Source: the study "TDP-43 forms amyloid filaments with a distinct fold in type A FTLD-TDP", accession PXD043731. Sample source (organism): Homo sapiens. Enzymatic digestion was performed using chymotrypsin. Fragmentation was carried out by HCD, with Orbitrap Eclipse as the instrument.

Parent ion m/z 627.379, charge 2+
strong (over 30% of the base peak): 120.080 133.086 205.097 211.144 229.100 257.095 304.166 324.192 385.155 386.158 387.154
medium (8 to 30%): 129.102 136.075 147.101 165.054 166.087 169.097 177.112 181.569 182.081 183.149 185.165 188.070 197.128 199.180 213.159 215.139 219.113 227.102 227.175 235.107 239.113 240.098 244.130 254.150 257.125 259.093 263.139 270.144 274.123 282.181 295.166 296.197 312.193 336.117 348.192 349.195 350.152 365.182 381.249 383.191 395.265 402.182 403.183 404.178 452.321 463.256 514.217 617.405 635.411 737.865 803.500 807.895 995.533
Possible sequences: {"GVPLLPLTPAIY": "very likely, 90%"}
Intensity explained: 8%; Cleavages seen: 4 of 11; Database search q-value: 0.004; Order not shown by the fragments: G1-P3, L4-T8, P9-A10
Fragment matches: a2 = 129.102 | immonium Y = 136.075 | y1 = 182.081 | b3 = 254.150 | y2 = 295.166 | y3-H2O = 348.192 | y4 = 463.256